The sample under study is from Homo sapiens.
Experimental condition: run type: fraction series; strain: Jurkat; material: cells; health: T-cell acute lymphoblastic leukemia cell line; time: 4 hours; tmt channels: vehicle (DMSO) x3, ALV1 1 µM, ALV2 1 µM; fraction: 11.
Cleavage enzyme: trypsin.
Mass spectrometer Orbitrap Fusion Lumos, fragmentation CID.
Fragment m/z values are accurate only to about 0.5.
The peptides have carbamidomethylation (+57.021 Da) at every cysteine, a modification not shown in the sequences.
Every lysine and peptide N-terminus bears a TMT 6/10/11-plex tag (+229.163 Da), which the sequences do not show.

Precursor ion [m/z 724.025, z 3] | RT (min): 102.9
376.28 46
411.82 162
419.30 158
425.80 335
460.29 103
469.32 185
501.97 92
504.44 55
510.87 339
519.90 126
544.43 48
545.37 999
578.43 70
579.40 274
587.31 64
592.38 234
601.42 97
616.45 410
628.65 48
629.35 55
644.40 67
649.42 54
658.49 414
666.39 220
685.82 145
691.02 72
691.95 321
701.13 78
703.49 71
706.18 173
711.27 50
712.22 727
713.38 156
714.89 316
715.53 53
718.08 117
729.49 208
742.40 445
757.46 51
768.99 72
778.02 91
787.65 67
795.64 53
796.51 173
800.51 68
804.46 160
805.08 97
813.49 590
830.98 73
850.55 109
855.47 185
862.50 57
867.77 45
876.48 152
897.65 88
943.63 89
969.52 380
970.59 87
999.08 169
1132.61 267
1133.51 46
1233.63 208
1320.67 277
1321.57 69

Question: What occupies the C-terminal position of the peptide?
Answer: R (arginine).

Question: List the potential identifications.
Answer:
1) SLDAPHSTYNLYCPFR | 99%

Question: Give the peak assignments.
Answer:
mz,ion
419.30,y3
579.40,y4
742.40,y5
855.47,y6
969.52,y7
1132.61,y8
1233.63,y9
1320.67,y10
729.49,y11++
778.02,y12++
813.49,y13++
545.37,b3
616.45,b4
850.55,b6
425.80,b6++
469.32,b7++
519.90,b8++
601.42,b9++
658.49,b10++
714.89,b11++
796.51,b12++
876.48,b13++
768.99,y12-H2O++
804.46,y13-H2O++
510.87,b8-H2O++
592.38,b9-H2O++
649.42,b10-H2O++
787.65,b12-H2O++
718.08,prec-H2O+++
970.59,y7 13C
1133.51,y8 13C
1321.57,y10 13C

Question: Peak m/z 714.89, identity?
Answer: m/z 714.89 is labelled b11++, which refers to the first 11 residues (SLDAPHSTYNL), charge 2+.

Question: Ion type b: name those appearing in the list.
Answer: b3, b4, b6, b7, b8, b9, b10, b11, b12 and b13.

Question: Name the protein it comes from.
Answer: Syntaxin-binding protein 2 (STXBP2, Q15833), residues 146 to 161.